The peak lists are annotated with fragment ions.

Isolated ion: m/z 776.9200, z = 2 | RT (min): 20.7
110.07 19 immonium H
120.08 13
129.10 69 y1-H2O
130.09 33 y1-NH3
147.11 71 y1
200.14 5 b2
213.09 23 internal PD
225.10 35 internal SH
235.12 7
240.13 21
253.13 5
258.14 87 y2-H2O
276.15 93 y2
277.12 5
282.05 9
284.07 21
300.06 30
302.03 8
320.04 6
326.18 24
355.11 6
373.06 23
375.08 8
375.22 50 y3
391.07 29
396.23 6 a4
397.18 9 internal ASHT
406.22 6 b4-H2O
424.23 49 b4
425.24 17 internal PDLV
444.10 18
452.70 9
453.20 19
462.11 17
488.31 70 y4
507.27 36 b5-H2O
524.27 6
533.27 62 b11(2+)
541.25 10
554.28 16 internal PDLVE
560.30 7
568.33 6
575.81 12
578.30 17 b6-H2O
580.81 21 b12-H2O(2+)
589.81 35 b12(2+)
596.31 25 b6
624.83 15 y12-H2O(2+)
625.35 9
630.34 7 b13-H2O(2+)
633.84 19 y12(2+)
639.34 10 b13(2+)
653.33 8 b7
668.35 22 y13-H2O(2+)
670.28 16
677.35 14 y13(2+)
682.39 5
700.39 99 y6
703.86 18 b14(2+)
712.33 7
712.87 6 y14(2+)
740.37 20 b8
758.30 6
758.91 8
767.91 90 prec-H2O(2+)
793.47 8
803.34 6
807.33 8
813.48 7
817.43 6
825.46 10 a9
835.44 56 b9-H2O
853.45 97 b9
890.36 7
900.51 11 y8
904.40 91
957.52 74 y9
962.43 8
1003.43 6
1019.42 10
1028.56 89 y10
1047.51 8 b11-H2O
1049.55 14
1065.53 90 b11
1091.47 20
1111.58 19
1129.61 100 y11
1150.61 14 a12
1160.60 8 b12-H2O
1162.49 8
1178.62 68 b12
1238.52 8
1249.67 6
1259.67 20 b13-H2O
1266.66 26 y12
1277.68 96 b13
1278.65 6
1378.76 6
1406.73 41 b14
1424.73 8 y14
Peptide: KASHTAGSLPDLVEK
Probability: 0.99
Could also be: none
Elemental formula: C67H113N19O23; Bonds covered: 13 of 14; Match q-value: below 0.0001; Residues the ladder does not order: P10-D11

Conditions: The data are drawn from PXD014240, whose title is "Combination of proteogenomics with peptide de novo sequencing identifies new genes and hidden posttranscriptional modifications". Sample species: Sordaria macrospora. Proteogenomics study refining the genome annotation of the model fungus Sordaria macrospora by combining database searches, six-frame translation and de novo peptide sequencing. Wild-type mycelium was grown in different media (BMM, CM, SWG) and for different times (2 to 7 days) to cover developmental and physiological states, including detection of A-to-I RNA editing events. Experimental condition: strain: R19027 (wild type); genotype: wild type; genome: PRJNA391581; material: mycelium; time: 7 days; medium: BMM liquid medium; method: trypsin digestion, pH 8. The digest was prepared with trypsin.